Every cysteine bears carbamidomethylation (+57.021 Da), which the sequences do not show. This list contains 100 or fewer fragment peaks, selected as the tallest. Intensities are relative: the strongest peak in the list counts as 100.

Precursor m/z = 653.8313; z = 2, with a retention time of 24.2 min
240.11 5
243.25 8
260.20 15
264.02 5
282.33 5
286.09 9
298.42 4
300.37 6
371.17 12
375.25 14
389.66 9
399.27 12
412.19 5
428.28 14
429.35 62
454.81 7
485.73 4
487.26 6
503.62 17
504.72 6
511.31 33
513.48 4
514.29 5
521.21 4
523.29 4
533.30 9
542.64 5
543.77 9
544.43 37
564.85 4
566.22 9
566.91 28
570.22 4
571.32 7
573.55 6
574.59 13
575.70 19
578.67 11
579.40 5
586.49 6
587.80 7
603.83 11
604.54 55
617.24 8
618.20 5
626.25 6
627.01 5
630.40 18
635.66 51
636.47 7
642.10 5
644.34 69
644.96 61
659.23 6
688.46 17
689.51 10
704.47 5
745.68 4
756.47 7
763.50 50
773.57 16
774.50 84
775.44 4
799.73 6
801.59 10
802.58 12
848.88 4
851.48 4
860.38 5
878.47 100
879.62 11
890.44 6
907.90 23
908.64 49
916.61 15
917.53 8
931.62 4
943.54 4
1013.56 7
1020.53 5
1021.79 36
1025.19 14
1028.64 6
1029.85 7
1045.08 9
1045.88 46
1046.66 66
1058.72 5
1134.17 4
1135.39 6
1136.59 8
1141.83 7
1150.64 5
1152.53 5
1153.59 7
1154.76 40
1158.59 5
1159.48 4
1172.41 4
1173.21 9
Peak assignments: b8 878.47; y6 774.50; parent-H2O++ 644.34; y3 429.35; y10++ 604.54; b7 763.50; y7 908.64; b10 1154.76; y4 544.43; y8 1021.79; y8++ 511.31; y9-H2O++ 566.91; b4 399.27; b8 isotope 879.62; b10-H2O 1136.59; y6-H2O 756.47; y9 1150.64; y2 282.33; y6 isotope 775.44
Peptide: VGELK(+6)DDDFEK(+6)
Match probability: 99%
Next best: none
Molecular formula: C44[13C]12H87N13O22; Share of listed intensity explained: 46%; Backbone bonds with an ion: 9 of 10; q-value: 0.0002; Observed mass: 1305.648 Da; Stretches of unproven order: none

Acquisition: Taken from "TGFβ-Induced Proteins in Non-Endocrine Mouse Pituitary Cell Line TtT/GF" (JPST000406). The origin of the sample is Mus musculus. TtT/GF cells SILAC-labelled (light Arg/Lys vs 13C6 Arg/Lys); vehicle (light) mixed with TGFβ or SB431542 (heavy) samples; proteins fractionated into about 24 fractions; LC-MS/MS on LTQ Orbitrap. Conditions of this sample: strain: TtT/GF; material: cultured cells; silac mix: vehicle (light) and TGFβ (heavy); fraction: fraction 2. The protease used was trypsin. Tandem mass spectra were obtained on LTQ Orbitrap. Low-resolution MS/MS; allow 0.5 m/z on fragment masses.